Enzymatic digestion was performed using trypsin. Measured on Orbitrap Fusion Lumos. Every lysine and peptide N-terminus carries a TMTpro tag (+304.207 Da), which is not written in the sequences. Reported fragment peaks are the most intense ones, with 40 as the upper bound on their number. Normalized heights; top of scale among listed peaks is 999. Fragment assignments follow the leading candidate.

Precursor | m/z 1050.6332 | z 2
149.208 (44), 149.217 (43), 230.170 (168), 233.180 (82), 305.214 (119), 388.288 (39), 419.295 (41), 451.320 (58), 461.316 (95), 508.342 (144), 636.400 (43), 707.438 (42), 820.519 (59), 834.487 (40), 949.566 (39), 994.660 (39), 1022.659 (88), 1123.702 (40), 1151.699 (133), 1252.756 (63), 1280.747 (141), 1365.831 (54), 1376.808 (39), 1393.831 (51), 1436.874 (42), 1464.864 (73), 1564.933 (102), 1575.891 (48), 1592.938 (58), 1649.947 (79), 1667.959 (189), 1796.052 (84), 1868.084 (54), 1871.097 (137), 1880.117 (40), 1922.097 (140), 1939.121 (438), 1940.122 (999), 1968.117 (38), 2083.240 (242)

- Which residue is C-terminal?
  Lysine, i.e. K.

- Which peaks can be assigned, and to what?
  451.32 [y1 +K]; 508.34 [y2 +G]; 636.40 [y3 +Q]; 707.44 [y4 +A]; 820.52 [y5 +L]; 949.57 [y6 +E]; 461.32 [b1 +R]; 1022.66 [b3 +KE]; 1151.70 [b4 +E]; 1280.75 [b5 +E]; 1393.83 [b6 +L]; 1464.86 [b7 +A]; 1592.94 [b8 +Q]; 1649.95 [b9 +G]; 1376.81 [b6-17]; 1575.89 [b8-17]; 994.66 [a3]; 1123.70 [a4]; 1252.76 [a5]; 1365.83 [a6]; 1436.87 [a7]; 1564.93 [a8]; 305.21 [cleaved tag]

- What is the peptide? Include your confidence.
  RKEEELAQGK (0.99)